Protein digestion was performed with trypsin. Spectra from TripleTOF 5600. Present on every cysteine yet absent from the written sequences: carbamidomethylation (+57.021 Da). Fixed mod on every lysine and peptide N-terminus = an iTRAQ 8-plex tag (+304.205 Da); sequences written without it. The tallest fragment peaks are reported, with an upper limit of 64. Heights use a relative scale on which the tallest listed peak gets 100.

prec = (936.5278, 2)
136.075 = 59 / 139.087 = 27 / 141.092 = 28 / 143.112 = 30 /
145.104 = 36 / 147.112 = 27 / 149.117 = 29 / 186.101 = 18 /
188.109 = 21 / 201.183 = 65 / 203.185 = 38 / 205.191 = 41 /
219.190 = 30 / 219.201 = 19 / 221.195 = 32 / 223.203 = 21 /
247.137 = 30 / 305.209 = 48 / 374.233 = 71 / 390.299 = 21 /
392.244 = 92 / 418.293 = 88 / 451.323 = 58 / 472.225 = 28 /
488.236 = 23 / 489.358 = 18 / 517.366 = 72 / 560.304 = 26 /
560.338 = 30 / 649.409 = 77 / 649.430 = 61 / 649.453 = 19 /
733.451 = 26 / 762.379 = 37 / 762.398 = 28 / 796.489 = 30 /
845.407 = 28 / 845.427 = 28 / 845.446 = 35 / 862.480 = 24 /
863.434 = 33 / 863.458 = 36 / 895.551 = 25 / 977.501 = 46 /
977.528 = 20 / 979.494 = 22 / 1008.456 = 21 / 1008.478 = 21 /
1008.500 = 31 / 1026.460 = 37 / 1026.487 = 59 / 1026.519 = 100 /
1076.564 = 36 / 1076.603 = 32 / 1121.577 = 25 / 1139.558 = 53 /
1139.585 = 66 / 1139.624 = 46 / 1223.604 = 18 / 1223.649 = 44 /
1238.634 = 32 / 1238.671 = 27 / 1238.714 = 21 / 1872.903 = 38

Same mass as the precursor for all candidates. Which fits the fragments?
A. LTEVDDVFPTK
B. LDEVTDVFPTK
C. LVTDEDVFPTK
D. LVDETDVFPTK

LVTDEDVFPTK (C).

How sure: very strong
Fragment annotation: 390.299 [a1], 418.293 [b1], 451.323 [y1], 517.366 [b2], 649.409 [y3], 733.451 [b4], 796.489 [y4], 862.480 [b5], 895.551 [y5], 977.501 [b6], 1076.564 [b7], 1139.624 [y7], 1223.649 [b8]